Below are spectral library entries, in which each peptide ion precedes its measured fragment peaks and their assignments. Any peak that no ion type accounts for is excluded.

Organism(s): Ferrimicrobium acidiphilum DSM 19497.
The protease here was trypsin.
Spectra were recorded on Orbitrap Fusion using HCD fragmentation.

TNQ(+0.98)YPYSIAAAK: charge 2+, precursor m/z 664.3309
136.076 7 immonium Y
216.098 39 b2
244.095 7 int. NQ(+0.98)
265.119 10 int. Q(+0.98)Y-CO
293.115 7 int. Q(+0.98)Y
345.142 52 b3
360.225 10 y4
491.180 7 b4-NH3
508.204 6 b4
560.346 12 y6
603.319 9 int. PYSIAA
723.406 7 y7
820.458 100 y8
983.523 18 y9
1112.572 13 y10
1113.566 14 y10 13C
Certainty: 99%

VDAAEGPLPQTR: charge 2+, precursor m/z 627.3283
215.102 14 b2
258.110 11 int. DAA
286.140 26 b3
501.280 34 y4
711.414 45 y6
768.440 100 y7
897.480 55 y8
968.524 18 y9
Certainty: 99%

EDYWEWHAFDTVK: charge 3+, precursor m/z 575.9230
147.112 9 y1
159.092 56 immonium W
227.067 18 b2-H2O
245.078 14 b2
288.135 7 int. WE-CO
316.129 15 int. WE
322.156 9 int. YW-CO
347.229 15 y3
350.152 13 int. YW
409.215 41 y7^2
494.569 12 y11^3
502.257 33 y8^2
557.772 77 y9-H2O^2
566.777 76 y9^2
609.324 13 y5
651.301 24 y10-NH3^2
659.817 100 y10^2
680.364 45 y6
741.350 47 y11^2
798.853 14 y12^2
817.421 34 y7
1003.499 23 y8
1132.545 17 y9
Certainty: 99%